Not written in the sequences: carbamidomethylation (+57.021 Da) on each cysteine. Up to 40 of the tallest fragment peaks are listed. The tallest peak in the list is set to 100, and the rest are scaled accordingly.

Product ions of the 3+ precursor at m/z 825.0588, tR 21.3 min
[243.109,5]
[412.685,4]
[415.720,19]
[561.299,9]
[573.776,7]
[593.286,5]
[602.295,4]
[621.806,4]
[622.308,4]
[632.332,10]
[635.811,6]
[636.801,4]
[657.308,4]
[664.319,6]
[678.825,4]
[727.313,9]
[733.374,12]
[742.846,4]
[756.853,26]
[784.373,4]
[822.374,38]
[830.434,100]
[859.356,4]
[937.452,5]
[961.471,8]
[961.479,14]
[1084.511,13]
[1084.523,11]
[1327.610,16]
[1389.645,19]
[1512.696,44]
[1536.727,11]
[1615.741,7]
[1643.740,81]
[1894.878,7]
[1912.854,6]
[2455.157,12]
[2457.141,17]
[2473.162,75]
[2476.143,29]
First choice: TWQHSSPLFWGGQMPTASELGR, 99%
PTMs: none
Molecular formula: C111H161N31O32S
Precursor mass error: -4.0 ppm
Precursor neutral mass: 2472.155 Da
Order not fixed by the main ion series: T1-S6, G12-Q13, S18-R22
Fragment matches: 243.109 is GGQ internal, 412.685 is b7++, 415.720 is y8++, 561.299 is y5, 573.776 is y11++, 593.286 is y12-H2O++, 602.295 is y12++, 632.332 is y6, 635.811 is b10++, 664.319 is b11++, 727.313 is b6, 733.374 is y7, 756.853 is b13++, 822.374 is b14++, 830.434 is y8, 937.452 is b8, 961.479 is y9, 1084.523 is b9, 1327.610 is b11, 1389.645 is y13, 1512.696 is b13, 1536.727 is y14, 1615.741 is a14, 1643.740 is b14, 1894.878 is b17-H2O, 1912.854 is b17, 2473.162 is p

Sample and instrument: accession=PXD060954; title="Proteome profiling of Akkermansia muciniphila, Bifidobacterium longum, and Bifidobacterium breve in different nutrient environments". The origin of the sample is Akkermansia muciniphila ATCC BAA-835. Sample details: strain: ATCC BAA-835; treatment: monoculture; medium: BHI base medium; material: cell pellet; time: 24 h. Proteins were cut into peptides with trypsin. Run on timsTOF Pro.